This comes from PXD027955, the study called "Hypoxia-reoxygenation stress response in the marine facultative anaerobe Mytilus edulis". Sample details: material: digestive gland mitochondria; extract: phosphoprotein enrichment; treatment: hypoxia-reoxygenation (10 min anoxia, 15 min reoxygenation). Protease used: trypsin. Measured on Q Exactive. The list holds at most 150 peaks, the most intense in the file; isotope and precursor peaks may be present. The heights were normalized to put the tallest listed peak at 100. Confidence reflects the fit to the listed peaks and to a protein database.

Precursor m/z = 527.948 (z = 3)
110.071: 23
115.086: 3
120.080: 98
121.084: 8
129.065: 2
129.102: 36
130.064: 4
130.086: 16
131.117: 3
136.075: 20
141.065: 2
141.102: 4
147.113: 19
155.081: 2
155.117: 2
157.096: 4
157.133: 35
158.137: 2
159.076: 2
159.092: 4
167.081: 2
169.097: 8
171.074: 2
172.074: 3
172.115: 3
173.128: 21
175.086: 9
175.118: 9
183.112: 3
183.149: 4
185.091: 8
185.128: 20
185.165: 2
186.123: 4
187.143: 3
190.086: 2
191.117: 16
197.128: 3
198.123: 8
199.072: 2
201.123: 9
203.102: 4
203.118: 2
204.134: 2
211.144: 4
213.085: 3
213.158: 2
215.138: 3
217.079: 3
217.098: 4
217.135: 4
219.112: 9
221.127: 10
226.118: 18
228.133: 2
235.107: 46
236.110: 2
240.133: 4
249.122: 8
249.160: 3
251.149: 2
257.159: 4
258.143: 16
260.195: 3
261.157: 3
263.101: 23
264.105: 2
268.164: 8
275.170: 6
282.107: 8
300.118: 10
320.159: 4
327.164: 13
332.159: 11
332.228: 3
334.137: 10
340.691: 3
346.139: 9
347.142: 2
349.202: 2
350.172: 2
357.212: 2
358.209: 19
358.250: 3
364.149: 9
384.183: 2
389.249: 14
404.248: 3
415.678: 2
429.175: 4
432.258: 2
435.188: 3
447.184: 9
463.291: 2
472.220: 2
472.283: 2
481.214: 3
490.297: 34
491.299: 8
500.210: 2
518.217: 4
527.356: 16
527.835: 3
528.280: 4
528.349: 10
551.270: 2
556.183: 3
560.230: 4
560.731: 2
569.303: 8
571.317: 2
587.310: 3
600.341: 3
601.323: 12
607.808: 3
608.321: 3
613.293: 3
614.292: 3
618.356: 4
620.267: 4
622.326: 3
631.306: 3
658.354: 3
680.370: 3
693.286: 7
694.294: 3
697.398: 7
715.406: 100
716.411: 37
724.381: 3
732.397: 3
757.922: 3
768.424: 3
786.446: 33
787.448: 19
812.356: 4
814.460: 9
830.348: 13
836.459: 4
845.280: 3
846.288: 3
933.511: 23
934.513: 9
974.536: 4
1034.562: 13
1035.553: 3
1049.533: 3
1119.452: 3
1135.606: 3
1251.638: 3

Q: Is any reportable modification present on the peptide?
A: Yes, this peptide has carbamidomethylation on K13.

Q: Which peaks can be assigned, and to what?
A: y1 (147.11), y2 (332.23), y3 (389.25), y4 (490.30), y5 (618.36), y6 (715.41), y6^2 (358.21), y7 (786.45), y8 (933.51), y9 (1034.56), y10 (1135.61), b2 (185.13), y1-18 (129.10), y1-17 (130.09), y4-18 (472.28), y5-18 (600.34), y5-17 (601.32), y6-18 (697.40), y6-18^2 (349.20), b6-18 (631.31), a2 (157.13), internal-TG-18 (141.07), internal-AP-28 (141.10), internal-TG (159.08), internal-AP (169.10), internal-TT-18 (185.09), internal-AF-28 (191.12), internal-PQ-28 (198.12), internal-DT-18 (199.07), internal-TT (203.10), internal-DT (217.08), internal-AF (219.11), internal-TF-28 (221.13), internal-PQ (226.12), internal-FD-28 (235.11), internal-TF (249.12), internal-FD (263.10), internal-TFA (320.16), internal-PQT (327.16), internal-TTF-18 (332.16), internal-AFD (334.14), internal-FDT-18 (346.14), internal-TTF (350.17), internal-FDT (364.15), internal-AFDT (435.19), internal-PQTGK[Carbamidomethyl] (569.30), F immonium (120.08), F immonium M+1 (121.08), a2 M+1 (158.14), internal-FD-28 M+1 (236.11), internal-FD M+1 (264.11), internal-FDT-18 M+1 (347.14), y4 M+1 (491.30), y6 M+1 (716.41), y7 M+1 (787.45), y8 M+1 (934.51)

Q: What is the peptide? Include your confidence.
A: LAFDTTFAPQTGK[Carbamidomethyl]K (0.90)

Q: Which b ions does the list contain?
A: b2.

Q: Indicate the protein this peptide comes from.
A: VDAC2 (MEDL_32492, A0A8S3SPQ5), residues 135 to 148.

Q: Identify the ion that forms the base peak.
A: At m/z 715.406 the ion is y6, which denotes the last 6 residues (PQTGKK), charge 1+.